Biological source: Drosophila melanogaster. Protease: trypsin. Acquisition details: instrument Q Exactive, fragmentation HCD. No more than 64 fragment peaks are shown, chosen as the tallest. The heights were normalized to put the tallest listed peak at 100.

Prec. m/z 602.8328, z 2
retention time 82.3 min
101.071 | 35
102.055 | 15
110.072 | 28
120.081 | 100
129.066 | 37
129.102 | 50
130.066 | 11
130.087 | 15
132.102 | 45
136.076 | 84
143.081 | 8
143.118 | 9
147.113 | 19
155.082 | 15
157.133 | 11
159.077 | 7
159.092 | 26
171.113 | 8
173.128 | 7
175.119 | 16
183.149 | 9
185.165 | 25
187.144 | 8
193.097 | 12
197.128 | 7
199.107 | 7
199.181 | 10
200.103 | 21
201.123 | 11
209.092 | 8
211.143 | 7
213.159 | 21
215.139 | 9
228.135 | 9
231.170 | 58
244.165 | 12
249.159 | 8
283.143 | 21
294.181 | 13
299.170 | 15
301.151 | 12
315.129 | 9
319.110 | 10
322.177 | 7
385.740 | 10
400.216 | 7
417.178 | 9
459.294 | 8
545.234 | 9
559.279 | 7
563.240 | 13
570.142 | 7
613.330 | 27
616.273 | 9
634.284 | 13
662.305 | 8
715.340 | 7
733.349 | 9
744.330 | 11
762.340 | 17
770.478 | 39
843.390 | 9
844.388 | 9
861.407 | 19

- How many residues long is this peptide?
  Residues: 12.

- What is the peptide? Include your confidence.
    GAADFTAQVIVL: confident, 99%

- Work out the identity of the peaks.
  101.071 (a(2)); 120.081 (imm F); 129.066 (b(2)); 132.102 (y(1)); 200.103 (b(3)); 213.159 (y(2)-H2O); 231.170 (y(2)); 299.170 (int(AQV)); 301.151 (int(TAQ)); 315.129 (b(4)); 400.216 (int(TAQV)); 545.234 (b(6)-H2O); 616.273 (b(7)-H2O); 634.284 (b(7)); 744.330 (b(8)-H2O); 762.340 (b(8)); 844.388 (b(9)-NH3); 861.407 (b(9))

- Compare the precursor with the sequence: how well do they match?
  Calculated m/z 602.8322 implies an error of +0.9 ppm.

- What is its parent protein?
  Elongation factor 1-alpha 1 (eEF1alpha1, P08736), residues 336 to 347; number of other genes with the same peptide: 1.